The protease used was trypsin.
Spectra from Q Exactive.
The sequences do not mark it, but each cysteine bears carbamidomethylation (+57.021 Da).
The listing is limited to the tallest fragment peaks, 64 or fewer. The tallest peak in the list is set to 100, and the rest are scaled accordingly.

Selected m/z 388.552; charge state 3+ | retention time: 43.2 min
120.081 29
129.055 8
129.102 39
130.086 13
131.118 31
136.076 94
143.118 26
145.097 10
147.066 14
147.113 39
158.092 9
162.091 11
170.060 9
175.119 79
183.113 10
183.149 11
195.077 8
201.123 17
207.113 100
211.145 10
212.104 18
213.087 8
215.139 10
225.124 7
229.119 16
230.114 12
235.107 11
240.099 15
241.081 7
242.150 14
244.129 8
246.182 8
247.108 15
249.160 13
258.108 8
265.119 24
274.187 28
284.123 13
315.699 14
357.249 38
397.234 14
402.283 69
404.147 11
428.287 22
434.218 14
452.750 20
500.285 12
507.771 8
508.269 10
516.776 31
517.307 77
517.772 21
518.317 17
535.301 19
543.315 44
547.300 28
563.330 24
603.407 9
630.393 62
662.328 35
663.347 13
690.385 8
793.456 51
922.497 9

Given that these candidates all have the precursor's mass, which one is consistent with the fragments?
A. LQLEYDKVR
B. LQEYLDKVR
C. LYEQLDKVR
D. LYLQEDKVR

Candidate B, LQEYLDKVR. Series b and y, matched ions: 6 for A, 10 for B, 6 for C and 4 for D.

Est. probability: 99%
Peak identities:
  136.076 imm. Y
  158.092 y1-NH3
  175.119 y1
  225.124 b2-NH3
  242.150 b2
  274.187 y2
  315.699 y5(2+)
  397.234 y6(2+)
  402.283 y3
  452.750 y7-H2O(2+)
  500.285 y4-NH3
  516.776 y8-H2O(2+)
  517.307 y4
  630.393 y5
  793.456 y6
  922.497 y7